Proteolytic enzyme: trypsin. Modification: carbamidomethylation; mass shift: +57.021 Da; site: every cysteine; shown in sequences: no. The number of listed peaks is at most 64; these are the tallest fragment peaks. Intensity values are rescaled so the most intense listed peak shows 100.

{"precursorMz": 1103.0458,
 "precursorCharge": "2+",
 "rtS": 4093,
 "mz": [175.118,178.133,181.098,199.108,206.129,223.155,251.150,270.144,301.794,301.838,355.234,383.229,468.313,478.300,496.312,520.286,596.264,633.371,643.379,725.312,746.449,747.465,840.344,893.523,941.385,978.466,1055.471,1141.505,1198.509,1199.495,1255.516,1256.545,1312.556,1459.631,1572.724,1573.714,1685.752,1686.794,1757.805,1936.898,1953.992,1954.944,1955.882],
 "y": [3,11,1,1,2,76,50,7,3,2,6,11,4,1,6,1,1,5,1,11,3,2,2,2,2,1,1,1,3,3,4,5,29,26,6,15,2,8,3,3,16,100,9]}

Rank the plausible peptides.
HIPTALLFGGGSLTDEEYER (very high, 99%)

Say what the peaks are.
y1 (175.118); int. PT-H2O (181.098); int. PT (199.108); a2 (223.155); b2 (251.150); int. PTA (270.144); int. IPTA (383.229); int. PTALL (496.312); b5 (520.286); y4 (596.264); b6 (633.371); int. PTALLF (643.379); y5 (725.312); b7 (746.449); y6 (840.344); b8 (893.523); y7 (941.385); y9 (1141.505); y10 (1198.509); y12 (1312.556); y13 (1459.631); y14 (1572.724); y18-H2O (1936.898); y18 (1954.944)

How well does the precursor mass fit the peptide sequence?
The theoretical value, m/z 1103.0448, yields a relative error of +0.9 ppm.

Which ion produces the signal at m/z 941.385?
m/z 941.385, ion y7, the last 7 residues (TDEEYER), charge 1+.

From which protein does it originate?
Uncharacterized protein (SMACR_08229, A0A8S8ZHP3), residues 79 to 98.